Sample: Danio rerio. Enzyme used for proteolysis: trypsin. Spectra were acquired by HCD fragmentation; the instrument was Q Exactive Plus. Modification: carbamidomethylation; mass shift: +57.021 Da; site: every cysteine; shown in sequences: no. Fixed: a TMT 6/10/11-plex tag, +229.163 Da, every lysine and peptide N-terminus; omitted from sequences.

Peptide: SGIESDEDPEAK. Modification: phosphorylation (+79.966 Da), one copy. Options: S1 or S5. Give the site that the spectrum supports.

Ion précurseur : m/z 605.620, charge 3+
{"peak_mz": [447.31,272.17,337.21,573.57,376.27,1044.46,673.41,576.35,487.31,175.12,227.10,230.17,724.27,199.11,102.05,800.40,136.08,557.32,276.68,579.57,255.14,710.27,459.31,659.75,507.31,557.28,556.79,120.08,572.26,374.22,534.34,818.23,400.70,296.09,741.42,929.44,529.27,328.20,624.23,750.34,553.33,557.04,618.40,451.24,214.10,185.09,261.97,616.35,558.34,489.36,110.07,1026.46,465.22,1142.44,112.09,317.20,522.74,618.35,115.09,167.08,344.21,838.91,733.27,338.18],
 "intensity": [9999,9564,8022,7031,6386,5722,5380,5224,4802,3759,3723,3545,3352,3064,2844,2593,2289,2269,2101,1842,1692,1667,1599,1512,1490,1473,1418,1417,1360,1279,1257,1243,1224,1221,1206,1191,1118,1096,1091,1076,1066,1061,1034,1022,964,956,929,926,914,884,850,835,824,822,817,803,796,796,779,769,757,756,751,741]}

S5 accounts for b2 at 374.22, b3 at 487.31 and b4 at 616.35, which S1 cannot do. The modification is located at S5, i.e. SGIES(+79.97)DEDPEAK.

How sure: 99%
Ion assignments: 447.31 y2; 337.21 y4^2+; 376.27 y1; 1044.46 b8-H3PO4; 673.41 y4; 576.35 y3; 487.31 b3; 227.10 internal-PE; 230.17 cleaved tag; 199.11 internal-PE-CO; 102.05 immonium E; 800.40 b6-H3PO4; 459.31 a3; 374.22 b2; 929.44 b7-H3PO4; 328.20 y4-H2O^2+; 616.35 b4; 558.34 y3-H2O; 1142.44 b8; 317.20 b1